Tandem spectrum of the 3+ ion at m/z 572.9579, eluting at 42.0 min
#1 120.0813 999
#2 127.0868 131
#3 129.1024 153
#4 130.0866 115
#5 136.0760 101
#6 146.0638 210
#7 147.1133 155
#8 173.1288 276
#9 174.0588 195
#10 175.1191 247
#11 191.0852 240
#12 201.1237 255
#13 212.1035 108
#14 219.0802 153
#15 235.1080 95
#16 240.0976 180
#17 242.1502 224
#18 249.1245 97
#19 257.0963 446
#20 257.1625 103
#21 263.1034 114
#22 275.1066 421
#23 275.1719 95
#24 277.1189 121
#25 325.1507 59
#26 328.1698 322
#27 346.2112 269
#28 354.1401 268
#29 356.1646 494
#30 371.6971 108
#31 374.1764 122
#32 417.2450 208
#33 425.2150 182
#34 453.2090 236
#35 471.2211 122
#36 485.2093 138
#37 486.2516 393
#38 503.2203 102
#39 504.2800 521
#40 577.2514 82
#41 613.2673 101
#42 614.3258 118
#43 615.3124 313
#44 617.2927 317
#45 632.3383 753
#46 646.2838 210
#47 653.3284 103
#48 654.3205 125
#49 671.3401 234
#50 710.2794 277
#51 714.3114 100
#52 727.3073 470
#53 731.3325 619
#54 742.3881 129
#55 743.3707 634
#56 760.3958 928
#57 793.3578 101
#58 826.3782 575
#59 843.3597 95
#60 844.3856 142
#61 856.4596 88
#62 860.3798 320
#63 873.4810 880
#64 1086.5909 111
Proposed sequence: (ac)-MTVEQNVLQQSAAQK
Posterior probability: 99%
PTMs: acetylation on the N-terminus
Elemental formula: C71H121N21O26S
Share of listed intensity explained: 60%
Species: Homo sapiens
Observed mass: 1715.852 Da
Peak annotations: 129.1024 -> y1-H2O+; 130.0866 -> y1-NH3+; 146.0638 -> a1+; 147.1133 -> y1+; 173.1288 -> int(TV-CO); 174.0588 -> b1+; 201.1237 -> int(TV); 242.1502 -> int(LQ); 257.0963 -> b2-H2O+; 257.1625 -> y2-H2O+; 275.1066 -> b2+; 275.1719 -> y2+; 346.2112 -> y3+; 356.1646 -> b3-H2O+; 371.6971 -> y7-H2O++; 374.1764 -> b3+; 417.2450 -> y4+; 471.2211 -> int(VEQN); 485.2093 -> b4-H2O+; 503.2203 -> b4+; 504.2800 -> y5+; 613.2673 -> b5-H2O+; 614.3258 -> y6-H2O+; 615.3124 -> y6-NH3+; 632.3383 -> y6+; 727.3073 -> b6-H2O+; 742.3881 -> y7-H2O+; 743.3707 -> y7-NH3+; 760.3958 -> y7+; 826.3782 -> b7-H2O+; 844.3856 -> b7+; 856.4596 -> y8-NH3+; 873.4810 -> y8+; 1086.5909 -> y10+

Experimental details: The origin of the sample is Homo sapiens. Protein digestion was performed with trypsin. Tandem mass spectra were obtained by HCD.